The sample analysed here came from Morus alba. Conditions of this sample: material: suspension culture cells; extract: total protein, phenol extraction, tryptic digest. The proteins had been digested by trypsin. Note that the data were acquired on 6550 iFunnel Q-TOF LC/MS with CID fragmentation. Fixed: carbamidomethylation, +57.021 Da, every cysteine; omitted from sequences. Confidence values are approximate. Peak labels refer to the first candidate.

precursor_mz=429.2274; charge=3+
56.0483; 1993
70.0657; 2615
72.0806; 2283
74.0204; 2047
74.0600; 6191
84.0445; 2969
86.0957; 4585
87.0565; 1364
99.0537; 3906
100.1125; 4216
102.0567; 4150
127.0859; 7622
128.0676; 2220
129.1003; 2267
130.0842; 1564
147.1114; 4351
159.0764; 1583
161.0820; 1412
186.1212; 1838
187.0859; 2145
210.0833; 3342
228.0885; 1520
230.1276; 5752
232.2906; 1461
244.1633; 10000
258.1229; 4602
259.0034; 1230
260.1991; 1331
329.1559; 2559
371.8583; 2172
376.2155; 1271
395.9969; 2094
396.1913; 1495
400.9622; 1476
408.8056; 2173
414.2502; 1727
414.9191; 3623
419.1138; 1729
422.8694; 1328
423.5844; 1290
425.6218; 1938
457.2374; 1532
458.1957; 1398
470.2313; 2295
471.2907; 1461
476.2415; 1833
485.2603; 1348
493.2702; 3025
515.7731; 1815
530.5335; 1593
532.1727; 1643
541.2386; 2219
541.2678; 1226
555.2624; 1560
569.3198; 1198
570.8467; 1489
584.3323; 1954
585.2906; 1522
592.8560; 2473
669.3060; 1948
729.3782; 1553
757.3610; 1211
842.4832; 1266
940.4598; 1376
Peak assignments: 70.0657 = immonium P; 74.0600 = y1++; 84.0445 = immonium E-H2O; 86.0957 = immonium L/I; 129.1003 = y1-H2O; 130.0842 = y1-NH3; 147.1114 = y1; 230.1276 = a2; 244.1633 = y2; 258.1229 = b2; 329.1559 = b3; 471.2907 = y4; 669.3060 = b6-NH3; 729.3782 = y6; 940.4598 = y8-NH3
Proposed peptide: AWAGK[+43.0058]EENIPK, 85%
Mods: carbamylation on K5
Molecular formula: C57H88N16O18
Monoisotopic mass: 1284.6463 Da
Precursor mass error: +11.0 ppm
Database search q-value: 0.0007
Neutral mass: 1284.660 Da
Order not shown by the fragments: A1-W2, G4-K5, N8-I9